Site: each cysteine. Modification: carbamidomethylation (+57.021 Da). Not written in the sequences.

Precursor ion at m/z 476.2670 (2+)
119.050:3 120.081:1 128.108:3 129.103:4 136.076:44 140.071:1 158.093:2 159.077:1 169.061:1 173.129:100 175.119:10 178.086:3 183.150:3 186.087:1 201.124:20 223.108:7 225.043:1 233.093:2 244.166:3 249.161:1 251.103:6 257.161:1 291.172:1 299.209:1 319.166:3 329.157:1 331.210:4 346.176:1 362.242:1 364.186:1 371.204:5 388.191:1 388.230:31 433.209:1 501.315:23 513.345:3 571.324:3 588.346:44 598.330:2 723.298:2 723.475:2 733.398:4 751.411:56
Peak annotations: {"175.119": "y1 +R", "331.210": "y3 +GV", "388.230": "y4 +G", "501.315": "y5 +L", "588.346": "y6 +S", "751.411": "y7 +Y", "201.124": "b2 +SL", "364.186": "b3 +Y", "158.093": "y1-NH3", "257.161": "y2-NH3", "371.204": "y4-NH3", "571.324": "y6-NH3", "733.398": "y7-H2O", "346.176": "b3-H2O", "433.209": "b4-H2O", "173.129": "a2", "223.108": "internal YS-CO", "233.093": "internal YS-H2O", "251.103": "internal YS", "136.076": "Y immonium"}
Leading candidate: SLYSLGGVR
ID confidence: 99%
Other possibilities: -
Chemical formula: C42H70N12O13 | Cleavages seen: 6 of 8 | Species: Homo sapiens

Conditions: organism=Homo sapiens. Digestion enzyme: trypsin. The data were collected using HCD fragmentation.